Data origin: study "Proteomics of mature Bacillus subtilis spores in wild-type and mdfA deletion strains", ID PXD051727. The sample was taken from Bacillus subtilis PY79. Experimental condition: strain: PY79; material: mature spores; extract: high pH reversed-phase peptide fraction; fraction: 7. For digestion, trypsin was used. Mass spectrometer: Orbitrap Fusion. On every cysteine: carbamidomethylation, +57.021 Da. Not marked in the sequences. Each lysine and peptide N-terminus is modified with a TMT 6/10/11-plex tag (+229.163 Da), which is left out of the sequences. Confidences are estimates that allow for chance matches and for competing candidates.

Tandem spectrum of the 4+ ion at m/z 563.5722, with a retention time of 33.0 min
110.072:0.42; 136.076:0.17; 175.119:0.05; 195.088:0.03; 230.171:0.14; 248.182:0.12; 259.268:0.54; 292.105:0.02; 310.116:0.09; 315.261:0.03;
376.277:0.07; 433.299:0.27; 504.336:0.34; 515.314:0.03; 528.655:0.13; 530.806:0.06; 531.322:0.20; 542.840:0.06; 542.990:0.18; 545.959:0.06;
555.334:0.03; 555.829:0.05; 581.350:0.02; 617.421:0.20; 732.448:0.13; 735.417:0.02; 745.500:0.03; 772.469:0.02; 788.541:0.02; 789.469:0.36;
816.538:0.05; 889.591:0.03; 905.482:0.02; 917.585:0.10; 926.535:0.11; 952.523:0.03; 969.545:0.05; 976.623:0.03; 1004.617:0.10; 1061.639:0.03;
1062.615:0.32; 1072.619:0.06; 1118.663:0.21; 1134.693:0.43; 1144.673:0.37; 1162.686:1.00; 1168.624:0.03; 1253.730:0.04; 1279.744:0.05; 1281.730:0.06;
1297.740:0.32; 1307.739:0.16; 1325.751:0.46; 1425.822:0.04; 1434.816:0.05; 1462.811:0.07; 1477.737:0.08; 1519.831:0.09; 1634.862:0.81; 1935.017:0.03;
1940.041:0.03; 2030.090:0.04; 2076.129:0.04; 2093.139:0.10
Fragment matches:
376.28  y1 +K
433.30  y2 +G
504.34  y3 +A
617.42  y4 +L
732.45  y5 +D
789.47  y6 +G
926.54  y7 +H
745.50  b3 +KGT
816.54  b4 +A
917.59  b5 +T
1004.62  b6 +S
1061.64  b7 +G
531.32  b7^2+
1162.69  b8 +T
1325.75  b9 +Y
1462.81  b10 +H
1519.83  b11 +G
1634.86  b12 +D
1144.67  b8-H2O
1307.74  b9-H2O
788.54  a4
889.59  a5
976.62  a6
1134.69  a8
1434.82  a10
195.09  internal HG
310.12  internal HGD
110.07  H immonium
136.08  Y immonium
230.17  intact tag
Sequences that fit:
* KGTATSGTYHGDLAGK, 0.99
Modifications: only the fixed ones
Mass error: +0.9 ppm
From protein: Penicillin-binding protein 1F (pbpF, P38050)
Observed mass: 2250.260 Da
Order taken from the database: K1-T3